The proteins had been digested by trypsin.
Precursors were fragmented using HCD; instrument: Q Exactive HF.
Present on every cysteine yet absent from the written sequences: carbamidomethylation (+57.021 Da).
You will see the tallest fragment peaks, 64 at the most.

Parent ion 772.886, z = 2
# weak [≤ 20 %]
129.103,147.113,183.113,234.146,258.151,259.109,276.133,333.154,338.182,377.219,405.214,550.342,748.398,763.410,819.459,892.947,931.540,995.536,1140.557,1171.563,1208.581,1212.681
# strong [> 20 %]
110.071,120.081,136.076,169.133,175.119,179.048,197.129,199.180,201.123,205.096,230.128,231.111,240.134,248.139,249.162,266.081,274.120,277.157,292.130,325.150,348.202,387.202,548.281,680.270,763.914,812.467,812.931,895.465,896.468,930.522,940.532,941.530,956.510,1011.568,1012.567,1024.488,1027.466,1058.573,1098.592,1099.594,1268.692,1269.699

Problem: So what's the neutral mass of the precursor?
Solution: (m/z − 1.00728) × 2 = 1543.757 Da.

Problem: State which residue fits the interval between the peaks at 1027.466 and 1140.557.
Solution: The interval measures 113.091 and matches leucine or isoleucine (L/I), residue mass 113.084.

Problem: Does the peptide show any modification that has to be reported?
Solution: No, none.

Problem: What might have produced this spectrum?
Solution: FGSLLPIHPVMSSC
Certainty: firm, 99%

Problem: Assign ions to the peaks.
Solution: imm. H at 110.071; imm. F at 120.081; y1 at 179.048; b2 at 205.096; y2 at 266.081; b3-H2O at 274.120; b3 at 292.130; PIH internal at 348.202; a4 at 377.219; b4-H2O at 387.202; b4 at 405.214; y6 at 680.270; y9 at 1027.466; y10 at 1140.557

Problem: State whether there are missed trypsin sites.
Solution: None.

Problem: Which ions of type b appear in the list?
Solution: b2, b3 and b4.

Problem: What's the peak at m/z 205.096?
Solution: That peak, m/z 205.096, is b2: the first 2 residues (FG), charge 1+.

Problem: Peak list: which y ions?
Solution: y1, y2, y6, y9 and y10.